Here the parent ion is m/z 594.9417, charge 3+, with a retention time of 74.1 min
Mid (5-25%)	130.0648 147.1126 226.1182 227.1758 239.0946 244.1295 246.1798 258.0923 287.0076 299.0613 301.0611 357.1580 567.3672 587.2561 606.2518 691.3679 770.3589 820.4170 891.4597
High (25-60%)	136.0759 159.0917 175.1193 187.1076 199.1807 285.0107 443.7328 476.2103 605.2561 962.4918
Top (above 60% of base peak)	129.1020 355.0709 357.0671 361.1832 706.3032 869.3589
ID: DKKPC[+57.0215]VWYTEN[+0.9840]GER
Confidence: very strong, 98%
Not ruled out: -
Modifications: carbamidomethylation on C5 and deamidation on N11
Calculated mass: 1781.8043 Da
Backbone bonds with an ion: 7 of 13
Species: Caenorhabditis elegans
Order not fixed by the main ion series: D1-K2, K3-W7, G12-E13
Identified fragments:
y1 +R: 175.12
y3 +GE: 361.18
y4 +N[+0.9840]: 476.21
y5 +E: 605.26
y6 +T: 706.30
y7 +Y: 869.36
y12 2+: 770.36
b2 +DK: 244.13
b2-H2O: 226.12
int(PC[+57.0215]): 258.09
int(PC[+57.0215]V): 357.16
imm. Y: 136.08
imm. W: 159.09

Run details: Species of origin: Caenorhabditis elegans. Conditions of this sample: material: whole animals, neuronal proteins labelled by TurboID; genotype: pkc-1(nj3) loss of function; pan-neuronal TurboID; time: young adult; extract: streptavidin-enriched proteins, total peptides. The peptides come from proteins digested with trypsin. The mass spectrometer used was Q Exactive HF, with HCD as the fragmentation method.